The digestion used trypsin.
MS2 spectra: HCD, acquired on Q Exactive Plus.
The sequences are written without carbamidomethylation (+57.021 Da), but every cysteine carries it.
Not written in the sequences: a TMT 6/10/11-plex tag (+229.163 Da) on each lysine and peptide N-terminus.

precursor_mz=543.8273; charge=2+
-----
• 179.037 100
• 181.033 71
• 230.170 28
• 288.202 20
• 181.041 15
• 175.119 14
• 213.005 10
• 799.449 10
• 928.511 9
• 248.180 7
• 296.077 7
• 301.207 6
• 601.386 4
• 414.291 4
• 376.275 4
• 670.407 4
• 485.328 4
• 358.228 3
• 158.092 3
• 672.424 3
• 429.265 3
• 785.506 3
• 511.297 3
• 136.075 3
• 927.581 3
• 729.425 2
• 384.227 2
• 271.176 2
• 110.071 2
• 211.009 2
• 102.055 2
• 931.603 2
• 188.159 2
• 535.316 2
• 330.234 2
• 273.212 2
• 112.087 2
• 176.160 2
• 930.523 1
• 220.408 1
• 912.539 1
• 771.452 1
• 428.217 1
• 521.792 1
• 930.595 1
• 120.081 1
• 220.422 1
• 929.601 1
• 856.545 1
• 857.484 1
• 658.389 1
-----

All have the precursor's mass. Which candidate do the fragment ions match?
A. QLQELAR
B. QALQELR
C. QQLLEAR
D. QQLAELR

Best fit: B

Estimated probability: 0.99
Fragment ions: 230.170 is tag ion | 288.202 is y2 | 175.119 is y1 | 799.449 is b5 | 670.407 is b4 | 358.228 is b1 | 158.092 is y1-NH3 | 429.265 is b2 | 729.425 is y6 | 271.176 is y2-NH3 | 102.055 is imm E | 535.316 is parent-NH3++ | 330.234 is a1 | 112.087 is imm R-NH3 | 912.539 is b6 | 771.452 is a5 | 658.389 is y5
Further peaks fit a co-eluting peptide: ALAGPAK, 2+, precursor 543.36. Ions: 376.275 is y1 | 414.291 is b2 | 485.328 is b3 | 601.386 is y4 | 672.424 is y5 | 785.506 is y6